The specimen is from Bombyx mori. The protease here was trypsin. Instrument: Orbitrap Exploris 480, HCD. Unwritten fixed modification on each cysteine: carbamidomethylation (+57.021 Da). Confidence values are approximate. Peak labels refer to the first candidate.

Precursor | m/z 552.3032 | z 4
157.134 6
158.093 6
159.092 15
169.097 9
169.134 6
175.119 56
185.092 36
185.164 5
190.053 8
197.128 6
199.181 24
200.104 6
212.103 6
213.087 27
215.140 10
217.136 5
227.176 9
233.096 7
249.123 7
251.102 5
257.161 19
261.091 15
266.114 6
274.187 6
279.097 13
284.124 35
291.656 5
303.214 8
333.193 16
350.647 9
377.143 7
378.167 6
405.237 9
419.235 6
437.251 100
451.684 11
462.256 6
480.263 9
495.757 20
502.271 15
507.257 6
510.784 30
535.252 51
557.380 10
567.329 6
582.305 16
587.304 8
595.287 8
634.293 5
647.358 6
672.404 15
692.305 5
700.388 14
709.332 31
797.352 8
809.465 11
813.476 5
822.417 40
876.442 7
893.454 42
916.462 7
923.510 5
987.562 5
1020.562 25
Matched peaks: 158.093 -> y1-NH3+ | 175.119 -> y1+ | 257.161 -> y2-NH3+ | 274.187 -> y2+ | 405.237 -> y7++ | 462.256 -> y8++ | 502.271 -> y9-NH3++ | 510.784 -> y9++ | 557.380 -> y5+ | 567.329 -> y10++ | 587.304 -> b5+ | 672.404 -> y6+ | 700.388 -> b6+ | 809.465 -> y7+ | 813.476 -> b7+ | 923.510 -> y8+ | 1020.562 -> y9+
Sequence: ISKEELLMEIPNHDALVVR
P(correct): 0.99
Elemental formula: C97H164N26O30S
Precursor error: +0.4 ppm
Matched intensity: 26%
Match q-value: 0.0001
Residues whose order the peaks leave open: I1-E5, M8-E9, A15-V17